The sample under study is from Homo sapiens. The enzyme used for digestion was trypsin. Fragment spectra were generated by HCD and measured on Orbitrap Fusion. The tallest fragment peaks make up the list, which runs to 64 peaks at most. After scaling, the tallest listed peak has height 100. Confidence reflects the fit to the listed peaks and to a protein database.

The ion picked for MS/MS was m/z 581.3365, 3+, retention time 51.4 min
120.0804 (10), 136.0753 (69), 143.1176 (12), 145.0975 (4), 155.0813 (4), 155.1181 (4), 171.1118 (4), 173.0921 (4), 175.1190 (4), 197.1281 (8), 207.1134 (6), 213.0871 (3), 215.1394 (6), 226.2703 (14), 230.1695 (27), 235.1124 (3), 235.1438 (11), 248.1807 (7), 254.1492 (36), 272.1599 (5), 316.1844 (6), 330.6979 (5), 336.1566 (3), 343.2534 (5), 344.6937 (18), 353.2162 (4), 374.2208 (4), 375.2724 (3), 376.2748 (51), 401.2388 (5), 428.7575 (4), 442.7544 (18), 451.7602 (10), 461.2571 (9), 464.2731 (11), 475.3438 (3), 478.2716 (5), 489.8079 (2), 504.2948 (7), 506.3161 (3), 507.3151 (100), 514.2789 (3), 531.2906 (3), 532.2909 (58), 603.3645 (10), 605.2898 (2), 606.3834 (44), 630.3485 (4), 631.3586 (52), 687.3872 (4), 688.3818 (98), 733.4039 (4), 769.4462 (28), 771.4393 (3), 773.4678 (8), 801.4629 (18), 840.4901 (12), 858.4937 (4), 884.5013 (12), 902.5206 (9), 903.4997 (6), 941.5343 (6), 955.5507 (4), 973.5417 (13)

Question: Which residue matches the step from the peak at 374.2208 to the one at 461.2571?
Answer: Gap of 87.0363 observed, consistent with residue mass 87.0320 for serine (S).

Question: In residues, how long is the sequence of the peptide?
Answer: 13 residues long.

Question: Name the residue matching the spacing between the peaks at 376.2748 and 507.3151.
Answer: The gap equals 131.0403 and corresponds to methionine (M), which has a residue mass of 131.0405.

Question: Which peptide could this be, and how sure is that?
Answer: {"[TMT6plex]-GSSAVGLTAYVMK[TMT6plex]": 0.99}

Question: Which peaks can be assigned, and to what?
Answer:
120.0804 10 n/a
136.0753 69 imm(Y)
143.1176 12 int. AV-CO
145.0975 4 int. TA-CO
155.0813 4 int. TA-H2O
155.1181 4 n/a
171.1118 4 int. AV
173.0921 4 int. TA
175.1190 4 n/a
197.1281 8 int. LT-H2O
207.1134 6 n/a
213.0871 3 n/a
215.1394 6 int. LT
226.2703 14 n/a
230.1695 27 intact tag
235.1124 3 n/a
235.1438 11 n/a
248.1807 7 n/a
254.1492 36 int. GLT-H2O
272.1599 5 int. GLT
316.1844 6 n/a
330.6979 5 n/a
336.1566 3 int. TAY
343.2534 5 n/a
344.6937 18 n/a
353.2162 4 n/a
374.2208 4 b2
375.2724 3 n/a
376.2748 51 y1
401.2388 5 n/a
428.7575 4 n/a
442.7544 18 n/a
451.7602 10 n/a
461.2571 9 b3
464.2731 11 n/a
475.3438 3 n/a
478.2716 5 n/a
489.8079 2 n/a
504.2948 7 a4
506.3161 3 n/a
507.3151 100 y2
514.2789 3 b4-H2O
531.2906 3 n/a
532.2909 58 b4
603.3645 10 a5
605.2898 2 n/a
606.3834 44 y3
630.3485 4 n/a
631.3586 52 b5
687.3872 4 n/a
688.3818 98 b6
733.4039 4 n/a
769.4462 28 y4
771.4393 3 n/a
773.4678 8 a7
801.4629 18 b7
840.4901 12 y5
858.4937 4 n/a
884.5013 12 b8-H2O
902.5206 9 b8
903.4997 6 n/a
941.5343 6 y6
955.5507 4 b9-H2O
973.5417 13 b9

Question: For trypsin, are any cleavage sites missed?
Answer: None present.

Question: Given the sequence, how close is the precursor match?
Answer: Compared with the calculated m/z (581.3356), the error amounts to +1.5 ppm.

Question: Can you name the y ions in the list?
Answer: y1, y2, y3, y4, y5 and y6.